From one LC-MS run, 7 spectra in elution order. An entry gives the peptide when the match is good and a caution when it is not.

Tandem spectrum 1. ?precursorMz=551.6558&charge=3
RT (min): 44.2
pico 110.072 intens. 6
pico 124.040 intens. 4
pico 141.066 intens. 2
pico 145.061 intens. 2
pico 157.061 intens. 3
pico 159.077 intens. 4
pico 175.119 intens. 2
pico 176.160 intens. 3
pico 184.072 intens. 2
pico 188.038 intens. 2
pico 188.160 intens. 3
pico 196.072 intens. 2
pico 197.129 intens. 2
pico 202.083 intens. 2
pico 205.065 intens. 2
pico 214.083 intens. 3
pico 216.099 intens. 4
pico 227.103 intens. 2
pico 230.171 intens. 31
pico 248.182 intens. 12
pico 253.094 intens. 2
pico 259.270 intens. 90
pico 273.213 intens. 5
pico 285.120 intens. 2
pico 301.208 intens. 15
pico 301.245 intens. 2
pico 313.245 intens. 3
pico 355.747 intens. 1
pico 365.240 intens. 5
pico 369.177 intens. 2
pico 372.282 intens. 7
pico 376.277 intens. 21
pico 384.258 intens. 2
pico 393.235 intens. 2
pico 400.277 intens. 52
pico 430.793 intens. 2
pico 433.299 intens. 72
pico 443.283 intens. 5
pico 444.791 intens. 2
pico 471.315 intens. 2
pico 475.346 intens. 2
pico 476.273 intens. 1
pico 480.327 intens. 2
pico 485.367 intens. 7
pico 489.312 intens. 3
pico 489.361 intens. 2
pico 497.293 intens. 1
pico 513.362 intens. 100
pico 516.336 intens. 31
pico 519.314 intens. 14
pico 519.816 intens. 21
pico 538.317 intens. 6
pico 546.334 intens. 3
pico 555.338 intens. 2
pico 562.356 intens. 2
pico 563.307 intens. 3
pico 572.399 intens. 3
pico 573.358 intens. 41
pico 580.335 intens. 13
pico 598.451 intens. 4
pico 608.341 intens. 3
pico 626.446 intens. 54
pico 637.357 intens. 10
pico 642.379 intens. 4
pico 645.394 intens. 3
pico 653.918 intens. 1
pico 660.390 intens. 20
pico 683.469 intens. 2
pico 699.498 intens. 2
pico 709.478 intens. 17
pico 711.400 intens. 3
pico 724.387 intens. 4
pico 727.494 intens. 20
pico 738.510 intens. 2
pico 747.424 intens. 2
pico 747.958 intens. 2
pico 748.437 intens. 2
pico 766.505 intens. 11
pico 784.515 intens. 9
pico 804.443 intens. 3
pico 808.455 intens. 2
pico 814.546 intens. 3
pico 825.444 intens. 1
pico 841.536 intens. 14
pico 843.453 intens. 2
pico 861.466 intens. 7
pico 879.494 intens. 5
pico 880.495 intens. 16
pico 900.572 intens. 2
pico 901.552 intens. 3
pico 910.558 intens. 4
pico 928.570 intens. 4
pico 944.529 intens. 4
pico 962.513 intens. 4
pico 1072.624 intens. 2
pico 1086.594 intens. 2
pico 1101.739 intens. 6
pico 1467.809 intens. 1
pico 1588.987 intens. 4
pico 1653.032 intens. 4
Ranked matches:
- (+229.16)-AVIITGGSSGM(+15.99)GK(+229.16) picked at isotope +1 | secure, 99%
Calculated monoisotopic mass: 1650.9380 Da
Protein match: Probable 2,4-dienoyl-CoA reductase [(2E)-enoyl-CoA-producing] (fadH, O34717)
Organism: Bacillus subtilis
Measured neutral mass: 1651.946 Da (M+1 peak)
Order not fixed by the main ion series: none
Fragment annotation: 141.066 is internal TG-18, 145.061 is internal GS, 159.077 is internal TG, 184.072 is internal GGS-18, 202.083 is internal GGS, 205.065 is internal GM(+15.99), 216.099 is internal TGG, 230.171 is whole tag, 273.213 is a1, 301.208 is b1, 372.282 is a2, 376.277 is y1, 400.277 is b2, 433.299 is y2, 485.367 is a3, 513.362 is b3, 516.336 is y3-64, 563.307 is y3-17, 573.358 is y4-64, 580.335 is y3, 598.451 is a4, 626.446 is b4, 637.357 is y4, 660.390 is y5-64, 699.498 is a5, 709.478 is b5-18, 724.387 is y5, 727.494 is b5, 747.424 is y6-64, 766.505 is b6-18, 784.515 is b6, 804.443 is y7-64, 841.536 is b7, 861.466 is y8-64, 900.572 is a8, 910.558 is b8-18, 928.570 is b8, 962.513 is y9-64, 1072.624 is b10

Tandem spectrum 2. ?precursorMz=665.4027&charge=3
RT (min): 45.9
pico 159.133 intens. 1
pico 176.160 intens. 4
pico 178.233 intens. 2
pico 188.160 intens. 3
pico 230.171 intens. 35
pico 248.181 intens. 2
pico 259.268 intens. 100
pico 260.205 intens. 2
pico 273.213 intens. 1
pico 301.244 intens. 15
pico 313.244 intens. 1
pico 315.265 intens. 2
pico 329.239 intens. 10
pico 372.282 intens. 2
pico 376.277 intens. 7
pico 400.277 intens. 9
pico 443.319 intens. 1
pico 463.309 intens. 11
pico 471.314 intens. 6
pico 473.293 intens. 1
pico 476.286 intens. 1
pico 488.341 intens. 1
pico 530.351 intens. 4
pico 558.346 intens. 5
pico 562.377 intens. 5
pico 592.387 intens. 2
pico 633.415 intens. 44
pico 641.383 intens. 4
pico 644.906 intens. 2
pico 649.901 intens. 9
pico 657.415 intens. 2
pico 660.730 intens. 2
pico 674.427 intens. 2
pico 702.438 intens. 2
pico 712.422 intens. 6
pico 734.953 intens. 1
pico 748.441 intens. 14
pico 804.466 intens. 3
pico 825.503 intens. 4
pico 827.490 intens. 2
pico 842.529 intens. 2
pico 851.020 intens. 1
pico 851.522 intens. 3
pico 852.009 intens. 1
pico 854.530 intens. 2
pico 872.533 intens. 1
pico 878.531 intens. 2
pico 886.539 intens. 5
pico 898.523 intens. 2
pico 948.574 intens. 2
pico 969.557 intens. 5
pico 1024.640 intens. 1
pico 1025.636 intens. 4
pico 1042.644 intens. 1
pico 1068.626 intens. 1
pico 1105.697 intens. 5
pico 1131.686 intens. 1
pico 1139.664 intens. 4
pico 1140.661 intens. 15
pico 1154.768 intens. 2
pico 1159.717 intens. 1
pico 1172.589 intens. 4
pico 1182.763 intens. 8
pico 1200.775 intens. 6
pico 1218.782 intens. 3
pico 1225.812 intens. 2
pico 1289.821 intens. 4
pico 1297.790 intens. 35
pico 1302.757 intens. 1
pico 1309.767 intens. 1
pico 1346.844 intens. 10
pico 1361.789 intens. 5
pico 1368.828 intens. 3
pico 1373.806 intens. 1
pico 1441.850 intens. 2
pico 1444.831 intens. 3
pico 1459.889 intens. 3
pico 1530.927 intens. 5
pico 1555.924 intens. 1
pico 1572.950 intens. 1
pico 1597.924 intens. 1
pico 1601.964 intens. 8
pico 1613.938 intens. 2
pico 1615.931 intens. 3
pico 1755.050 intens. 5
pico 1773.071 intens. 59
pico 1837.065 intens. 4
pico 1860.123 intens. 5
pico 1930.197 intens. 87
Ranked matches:
- (+229.16)-VAASM(+15.99)ALK(+229.16)N(+0.98)AVSK(+229.16) | secure, 99%
Calculated monoisotopic mass: 1993.1850 Da
Protein match: Elongation factor G (fusA, P80868)
Organism: Bacillus subtilis
Measured neutral mass: 1993.186 Da
Order not fixed by the main ion series: none
Fragment annotation: 230.171 is whole tag, 301.244 is a1, 329.239 is b1, 372.282 is a2, 376.277 is y1, 400.277 is b2, 443.319 is a3, 463.309 is y2, 471.314 is b3, 530.351 is a4, 558.346 is b4, 562.377 is y3, 633.415 is y4, 641.383 is b5-64, 657.415 is internal ALK(+229.16)N(+0.98), 712.422 is b6-64, 748.441 is y5, 825.503 is b7-64, 1105.697 is y6, 1182.763 is b8-64, 1200.775 is y7-18, 1218.782 is y7, 1289.821 is y8, 1297.790 is b9-64, 1361.789 is b9, 1368.828 is b10-64, 1459.889 is y10-64, 1530.927 is y11-64, 1601.964 is y12-64

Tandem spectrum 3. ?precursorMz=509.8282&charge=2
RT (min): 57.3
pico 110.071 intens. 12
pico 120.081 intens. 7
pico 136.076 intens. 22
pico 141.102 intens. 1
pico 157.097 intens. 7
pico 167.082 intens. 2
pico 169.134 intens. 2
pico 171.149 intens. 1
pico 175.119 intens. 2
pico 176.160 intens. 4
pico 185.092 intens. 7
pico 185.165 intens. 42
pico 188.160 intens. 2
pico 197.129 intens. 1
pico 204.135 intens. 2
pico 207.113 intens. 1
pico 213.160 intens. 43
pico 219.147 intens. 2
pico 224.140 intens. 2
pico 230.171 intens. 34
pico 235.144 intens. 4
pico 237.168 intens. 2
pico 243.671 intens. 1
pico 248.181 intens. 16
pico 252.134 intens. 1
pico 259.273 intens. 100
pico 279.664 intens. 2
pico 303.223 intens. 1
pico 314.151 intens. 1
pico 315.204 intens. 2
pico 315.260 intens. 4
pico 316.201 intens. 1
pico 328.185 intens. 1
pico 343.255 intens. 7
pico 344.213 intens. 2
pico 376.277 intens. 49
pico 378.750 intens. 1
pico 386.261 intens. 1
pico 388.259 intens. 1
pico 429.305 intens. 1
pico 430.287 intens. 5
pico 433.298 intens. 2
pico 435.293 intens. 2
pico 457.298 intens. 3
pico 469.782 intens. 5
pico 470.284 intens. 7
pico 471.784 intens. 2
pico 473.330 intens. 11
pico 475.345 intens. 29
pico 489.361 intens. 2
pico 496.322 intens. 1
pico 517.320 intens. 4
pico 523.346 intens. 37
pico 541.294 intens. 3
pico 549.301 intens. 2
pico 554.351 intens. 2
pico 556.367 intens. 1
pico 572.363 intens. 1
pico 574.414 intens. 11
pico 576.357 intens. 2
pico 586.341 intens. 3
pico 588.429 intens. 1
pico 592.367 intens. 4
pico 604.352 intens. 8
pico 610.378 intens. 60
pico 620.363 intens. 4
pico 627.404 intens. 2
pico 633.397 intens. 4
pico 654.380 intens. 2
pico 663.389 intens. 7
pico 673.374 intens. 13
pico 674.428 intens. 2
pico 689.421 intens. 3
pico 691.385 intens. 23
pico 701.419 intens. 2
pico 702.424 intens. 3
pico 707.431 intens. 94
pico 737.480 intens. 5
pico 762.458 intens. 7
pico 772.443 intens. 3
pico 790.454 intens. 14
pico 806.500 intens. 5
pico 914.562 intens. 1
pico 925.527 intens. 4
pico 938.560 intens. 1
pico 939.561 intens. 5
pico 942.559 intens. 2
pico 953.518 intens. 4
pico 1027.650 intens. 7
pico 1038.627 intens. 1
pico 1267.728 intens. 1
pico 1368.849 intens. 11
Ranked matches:
- IVVPSFK(+229.16) | secure, 98%
Calculated monoisotopic mass: 1017.6426 Da
Protein match: Putative sporulation hydrolase CotR (cotR, O06996)
Organism: Bacillus subtilis
Measured neutral mass: 1017.642 Da
Order not fixed by the main ion series: I1-V2
Fragment annotation: 120.081 is immonium F, 157.097 is internal PS-28, 167.082 is internal PS-18, 169.134 is internal VP-28, 185.092 is internal PS, 185.165 is a2, 197.129 is internal VP, 213.160 is b2, 230.171 is whole tag, 376.277 is y1, 523.346 is y2, 592.367 is y3-18, 610.378 is y3, 689.421 is y4-18, 707.431 is y4, 806.500 is y5

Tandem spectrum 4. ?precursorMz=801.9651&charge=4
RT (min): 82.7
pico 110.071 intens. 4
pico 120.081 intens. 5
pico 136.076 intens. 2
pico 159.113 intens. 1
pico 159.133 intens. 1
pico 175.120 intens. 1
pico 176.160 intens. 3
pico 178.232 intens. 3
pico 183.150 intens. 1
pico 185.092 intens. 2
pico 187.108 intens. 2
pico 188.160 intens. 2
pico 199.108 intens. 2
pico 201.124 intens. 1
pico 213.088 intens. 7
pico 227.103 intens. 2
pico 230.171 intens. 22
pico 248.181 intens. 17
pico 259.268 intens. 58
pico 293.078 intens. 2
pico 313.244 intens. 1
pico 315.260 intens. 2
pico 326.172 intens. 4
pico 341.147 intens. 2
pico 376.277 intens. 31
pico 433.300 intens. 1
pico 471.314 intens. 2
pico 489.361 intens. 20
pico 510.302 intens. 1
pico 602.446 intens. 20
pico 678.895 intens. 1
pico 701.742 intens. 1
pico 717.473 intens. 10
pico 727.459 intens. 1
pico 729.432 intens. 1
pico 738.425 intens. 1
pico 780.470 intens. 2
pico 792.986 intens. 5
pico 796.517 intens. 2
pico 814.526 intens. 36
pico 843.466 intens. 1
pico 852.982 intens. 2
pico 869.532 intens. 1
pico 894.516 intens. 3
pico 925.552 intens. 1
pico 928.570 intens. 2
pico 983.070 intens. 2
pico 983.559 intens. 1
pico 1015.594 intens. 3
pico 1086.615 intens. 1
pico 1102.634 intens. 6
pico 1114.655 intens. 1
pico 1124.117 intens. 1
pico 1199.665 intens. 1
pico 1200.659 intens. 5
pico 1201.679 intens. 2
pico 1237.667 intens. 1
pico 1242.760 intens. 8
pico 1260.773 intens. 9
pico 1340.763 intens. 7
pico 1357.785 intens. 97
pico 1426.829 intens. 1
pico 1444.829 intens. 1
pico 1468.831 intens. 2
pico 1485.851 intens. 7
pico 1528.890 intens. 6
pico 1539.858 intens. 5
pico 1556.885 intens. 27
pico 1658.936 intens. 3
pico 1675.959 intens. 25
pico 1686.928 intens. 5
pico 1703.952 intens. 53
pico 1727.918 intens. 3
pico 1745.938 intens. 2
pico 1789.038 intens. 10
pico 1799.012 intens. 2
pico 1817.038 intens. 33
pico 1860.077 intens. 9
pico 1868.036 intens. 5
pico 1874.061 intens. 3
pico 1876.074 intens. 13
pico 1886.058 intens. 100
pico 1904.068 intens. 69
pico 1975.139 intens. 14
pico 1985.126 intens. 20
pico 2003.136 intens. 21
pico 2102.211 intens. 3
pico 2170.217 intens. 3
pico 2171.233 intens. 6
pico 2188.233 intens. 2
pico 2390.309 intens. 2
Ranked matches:
- (+229.16)-GREELAK(+229.16)N(+0.98)GAAFISVVSSNPDLLK(+229.16) picked at isotope +1 | probable, 90%
Calculated monoisotopic mass: 3202.8170 Da
Protein match: Aminopeptidase AmpS (ampS, P39762)
Organism: Bacillus subtilis
Measured neutral mass: 3203.831 Da (M+1 peak)
Order not fixed by the main ion series: G1-K7, G9-A10
Fragment annotation: 120.081 is immonium F, 159.113 is internal SV-28, 185.092 is internal PD-28, 187.108 is internal SV, 201.124 is internal IS, 213.088 is internal PD, 230.171 is whole tag, 326.172 is internal PDL, 376.277 is y1, 489.361 is y2, 602.446 is y3, 717.473 is y4, 796.517 is y5-18, 814.526 is y5, 928.570 is y6, 1015.594 is y7, 1086.615 is b17-17^2+, 1102.634 is y8, 1242.760 is b7, 1340.763 is b8-17, 1357.785 is b8, 1468.831 is b10-17, 1485.851 is b10, 1528.890 is a11, 1539.858 is b11-17, 1556.885 is b11, 1675.959 is a12, 1686.928 is b12-17, 1703.952 is b12, 1789.038 is a13, 1799.012 is b13-18, 1817.038 is b13, 1876.074 is a14, 1886.058 is b14-18, 1904.068 is b14, 1975.139 is a15, 1985.126 is b15-18, 2003.136 is b15, 2102.211 is b16, 2171.233 is b17-18, 2390.309 is b19

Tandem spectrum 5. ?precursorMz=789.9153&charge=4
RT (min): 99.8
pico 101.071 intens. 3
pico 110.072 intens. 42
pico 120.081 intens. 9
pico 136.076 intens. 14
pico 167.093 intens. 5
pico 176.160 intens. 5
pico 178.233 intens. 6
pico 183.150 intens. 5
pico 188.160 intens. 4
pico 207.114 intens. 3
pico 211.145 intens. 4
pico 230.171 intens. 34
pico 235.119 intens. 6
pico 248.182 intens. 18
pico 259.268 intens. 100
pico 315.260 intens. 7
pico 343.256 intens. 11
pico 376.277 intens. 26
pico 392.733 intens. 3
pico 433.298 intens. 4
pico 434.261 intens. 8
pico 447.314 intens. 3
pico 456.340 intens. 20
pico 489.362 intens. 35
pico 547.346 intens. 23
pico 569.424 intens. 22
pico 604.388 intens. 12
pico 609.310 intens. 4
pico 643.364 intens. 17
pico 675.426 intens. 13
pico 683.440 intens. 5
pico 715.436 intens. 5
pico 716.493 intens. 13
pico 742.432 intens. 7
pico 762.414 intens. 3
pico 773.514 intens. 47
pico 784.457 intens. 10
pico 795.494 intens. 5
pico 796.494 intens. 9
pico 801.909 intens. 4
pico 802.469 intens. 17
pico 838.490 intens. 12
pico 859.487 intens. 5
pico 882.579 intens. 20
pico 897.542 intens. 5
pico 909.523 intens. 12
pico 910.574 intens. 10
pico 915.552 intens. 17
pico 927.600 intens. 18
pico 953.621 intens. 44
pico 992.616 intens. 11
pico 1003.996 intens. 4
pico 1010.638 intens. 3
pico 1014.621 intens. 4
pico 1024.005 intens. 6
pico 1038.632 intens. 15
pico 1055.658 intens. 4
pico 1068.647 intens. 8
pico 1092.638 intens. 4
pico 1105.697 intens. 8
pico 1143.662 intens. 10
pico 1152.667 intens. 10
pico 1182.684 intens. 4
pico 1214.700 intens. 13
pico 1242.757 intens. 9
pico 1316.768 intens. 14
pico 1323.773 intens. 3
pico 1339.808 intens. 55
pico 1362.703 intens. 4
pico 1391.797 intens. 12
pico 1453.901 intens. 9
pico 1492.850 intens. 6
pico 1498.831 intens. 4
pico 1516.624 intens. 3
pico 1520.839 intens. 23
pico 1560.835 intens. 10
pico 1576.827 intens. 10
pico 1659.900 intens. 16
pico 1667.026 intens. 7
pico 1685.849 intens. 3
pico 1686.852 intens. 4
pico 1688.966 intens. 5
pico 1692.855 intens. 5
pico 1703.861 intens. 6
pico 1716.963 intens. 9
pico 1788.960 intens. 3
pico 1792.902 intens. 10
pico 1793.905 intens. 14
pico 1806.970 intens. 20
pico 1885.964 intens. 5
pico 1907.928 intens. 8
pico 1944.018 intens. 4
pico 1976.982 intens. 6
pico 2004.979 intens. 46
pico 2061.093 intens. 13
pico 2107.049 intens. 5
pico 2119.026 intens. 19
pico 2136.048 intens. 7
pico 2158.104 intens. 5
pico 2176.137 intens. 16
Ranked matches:
- (+229.16)-ILIFGHQNPDTDTIC(+57.02)SAIAYADLK(+229.16) + a sodium ion in place of a proton (+21.982 Da) (site open) | probable, 90%
Protein match: Manganese-dependent inorganic pyrophosphatase (ppaC, P37487)
Organism: Bacillus subtilis
Measured neutral mass: 3155.632 Da
Fragment annotation: 101.071 is immonium Q, 110.072 is immonium H, 120.081 is immonium F, 136.076 is immonium Y, 230.171 is whole tag, 315.260 is a1, 343.256 is b1, 376.277 is y1, 456.340 is b2, 489.362 is y2, 569.424 is b3, 604.388 is y3, 675.426 is y4, 716.493 is b4, 773.514 is b5, 801.909 is b12^2+, 838.490 is y5, 882.579 is a6, 909.523 is y6, 910.574 is b6, 1010.638 is a7, 1038.632 is b7, 1152.667 is b8, 1685.849 is b13-18, 1686.852 is b13-18 isotope, 1703.861 is b13, 1792.902 is y14, 1793.905 is y14 isotope, 1907.928 is y15, 1976.982 is b15, 2004.979 is y16, 2119.026 is y17

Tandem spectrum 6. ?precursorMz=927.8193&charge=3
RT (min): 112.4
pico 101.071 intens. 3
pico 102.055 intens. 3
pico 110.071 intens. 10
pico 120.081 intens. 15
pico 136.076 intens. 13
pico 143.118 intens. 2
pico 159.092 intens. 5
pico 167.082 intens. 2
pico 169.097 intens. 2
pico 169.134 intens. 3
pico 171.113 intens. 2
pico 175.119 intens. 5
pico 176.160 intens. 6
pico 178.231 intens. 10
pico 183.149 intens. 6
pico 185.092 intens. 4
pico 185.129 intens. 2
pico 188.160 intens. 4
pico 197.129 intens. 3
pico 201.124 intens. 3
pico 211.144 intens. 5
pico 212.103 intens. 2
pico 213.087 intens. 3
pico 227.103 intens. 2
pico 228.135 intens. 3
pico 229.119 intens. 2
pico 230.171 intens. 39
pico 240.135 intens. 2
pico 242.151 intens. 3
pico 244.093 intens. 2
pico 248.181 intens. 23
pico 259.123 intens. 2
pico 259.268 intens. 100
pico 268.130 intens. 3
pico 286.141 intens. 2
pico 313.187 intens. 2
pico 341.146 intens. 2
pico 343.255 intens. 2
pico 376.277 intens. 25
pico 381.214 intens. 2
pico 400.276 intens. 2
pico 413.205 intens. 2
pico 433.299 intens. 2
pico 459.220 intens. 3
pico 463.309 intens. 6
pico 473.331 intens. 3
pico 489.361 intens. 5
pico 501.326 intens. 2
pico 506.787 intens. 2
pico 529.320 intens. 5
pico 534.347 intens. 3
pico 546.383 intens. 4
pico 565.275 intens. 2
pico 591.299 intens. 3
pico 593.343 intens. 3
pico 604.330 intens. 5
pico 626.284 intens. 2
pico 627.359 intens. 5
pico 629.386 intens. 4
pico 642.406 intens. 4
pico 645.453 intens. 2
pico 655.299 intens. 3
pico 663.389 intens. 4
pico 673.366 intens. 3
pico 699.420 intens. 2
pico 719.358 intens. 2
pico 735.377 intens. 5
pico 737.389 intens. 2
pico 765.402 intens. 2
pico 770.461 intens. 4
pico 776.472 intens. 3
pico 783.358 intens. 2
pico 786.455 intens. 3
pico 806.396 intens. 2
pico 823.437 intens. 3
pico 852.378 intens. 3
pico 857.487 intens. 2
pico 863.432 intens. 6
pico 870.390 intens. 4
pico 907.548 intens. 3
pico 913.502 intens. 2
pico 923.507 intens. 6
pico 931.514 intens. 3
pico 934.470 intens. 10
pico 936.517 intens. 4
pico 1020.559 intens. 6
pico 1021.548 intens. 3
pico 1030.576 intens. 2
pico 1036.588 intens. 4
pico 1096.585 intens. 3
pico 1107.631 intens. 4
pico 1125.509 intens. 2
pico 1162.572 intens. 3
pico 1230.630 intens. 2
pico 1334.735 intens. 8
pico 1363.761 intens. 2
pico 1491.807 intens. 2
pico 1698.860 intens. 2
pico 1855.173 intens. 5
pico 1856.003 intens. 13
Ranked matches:
- (+229.16)-WTSMQAIDN(+0.98)GIPSTIITESLFAR | uncertain, 60%
- (+229.16)-WTSMQAIDNGIPSTIITESLFAR picked at isotope +1 | outside chance, 30%
A deamidated peptide is hard to tell from a heavier isotope of the unmodified one.
Protein match: 6-phosphogluconate dehydrogenase, NAD(+)-dependent, decarboxylating (gntZ, P12013)
Organism: Bacillus subtilis
Measured neutral mass: 2780.436 Da
Fragment annotation for the first candidate: 101.071 is immonium Q, 102.055 is immonium E, 120.081 is immonium F, 159.092 is immonium W, 175.119 is y1, 230.171 is whole tag, 593.343 is y5, 604.330 is b3, 735.377 is b4, 823.437 is y7, 863.432 is b5, 934.470 is b6, 936.517 is y8, 1162.572 is b8, 1334.735 is y12

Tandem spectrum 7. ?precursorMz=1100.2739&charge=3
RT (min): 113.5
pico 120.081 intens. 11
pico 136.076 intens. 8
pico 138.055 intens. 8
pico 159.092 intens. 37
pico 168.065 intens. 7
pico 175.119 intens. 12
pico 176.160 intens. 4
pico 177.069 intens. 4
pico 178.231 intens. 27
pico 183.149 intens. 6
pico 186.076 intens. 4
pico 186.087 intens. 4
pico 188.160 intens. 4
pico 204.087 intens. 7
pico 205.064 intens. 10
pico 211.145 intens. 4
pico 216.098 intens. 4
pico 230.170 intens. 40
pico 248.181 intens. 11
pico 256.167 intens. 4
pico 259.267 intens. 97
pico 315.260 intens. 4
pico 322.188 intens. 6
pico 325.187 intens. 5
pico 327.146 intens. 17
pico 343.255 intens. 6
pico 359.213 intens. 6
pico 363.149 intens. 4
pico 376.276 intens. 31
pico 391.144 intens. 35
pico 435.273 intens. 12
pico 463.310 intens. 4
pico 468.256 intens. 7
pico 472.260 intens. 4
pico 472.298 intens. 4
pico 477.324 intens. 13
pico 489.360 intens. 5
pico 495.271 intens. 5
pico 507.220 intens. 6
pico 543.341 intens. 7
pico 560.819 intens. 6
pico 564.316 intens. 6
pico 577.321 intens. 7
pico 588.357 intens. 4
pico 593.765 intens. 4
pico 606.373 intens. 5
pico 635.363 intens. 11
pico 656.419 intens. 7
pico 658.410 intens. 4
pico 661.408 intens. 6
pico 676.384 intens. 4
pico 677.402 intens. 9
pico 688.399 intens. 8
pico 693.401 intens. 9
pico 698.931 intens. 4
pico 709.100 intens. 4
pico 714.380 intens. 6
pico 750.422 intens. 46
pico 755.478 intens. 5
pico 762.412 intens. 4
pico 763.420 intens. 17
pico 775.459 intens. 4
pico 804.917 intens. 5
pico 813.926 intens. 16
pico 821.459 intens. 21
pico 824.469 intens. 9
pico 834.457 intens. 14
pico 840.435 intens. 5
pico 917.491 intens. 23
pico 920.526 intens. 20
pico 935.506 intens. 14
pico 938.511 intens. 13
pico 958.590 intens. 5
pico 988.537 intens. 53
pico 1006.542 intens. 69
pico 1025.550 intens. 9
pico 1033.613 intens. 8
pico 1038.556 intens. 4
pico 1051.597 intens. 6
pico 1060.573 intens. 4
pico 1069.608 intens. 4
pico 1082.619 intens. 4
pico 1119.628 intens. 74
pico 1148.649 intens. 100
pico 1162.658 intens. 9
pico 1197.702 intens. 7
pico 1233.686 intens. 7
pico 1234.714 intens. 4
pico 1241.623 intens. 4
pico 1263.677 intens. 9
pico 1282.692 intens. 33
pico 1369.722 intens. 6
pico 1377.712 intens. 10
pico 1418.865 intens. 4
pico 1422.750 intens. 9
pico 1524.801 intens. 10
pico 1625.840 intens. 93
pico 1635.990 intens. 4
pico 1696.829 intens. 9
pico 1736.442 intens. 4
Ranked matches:
- (+229.16)-ELYQATAIYSANAAAIAIAEIVAGSETK(+229.16) picked at isotope +1 | secure, 98%
Calculated monoisotopic mass: 3296.7910 Da
Protein match: D-alanyl-D-alanine carboxypeptidase DacA (dacA, P08750)
Organism: Bacillus subtilis
Measured neutral mass: 3297.800 Da (M+1 peak)
Order not fixed by the main ion series: A11-A13, A14-I18
Fragment annotation: 136.076 is immonium Y, 186.087 is internal AN, 216.098 is internal AGS, 230.170 is whole tag, 256.167 is internal AAI, 359.213 is b1, 376.276 is y1, 472.298 is b2, 477.324 is y2, 588.357 is y3-18, 606.373 is y3, 635.363 is b3, 693.401 is y4, 750.422 is y5, 763.420 is b4, 821.459 is y6, 834.457 is b5, 917.491 is b6-18, 920.526 is y7, 935.506 is b6, 988.537 is b7-18, 1006.542 is b7, 1033.613 is y8, 1119.628 is b8, 1162.658 is y9, 1233.686 is y10, 1282.692 is b9, 1369.722 is b10, 1422.750 is b11-18, 1625.840 is b13

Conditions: Sample source (organism): Bacillus subtilis PY79. Sample details: strain: PY79; material: mature spores; extract: high pH reversed-phase peptide fraction; fraction: 6. Proteins were proteolysed with trypsin. The experiment used Orbitrap Fusion as its mass spectrometer.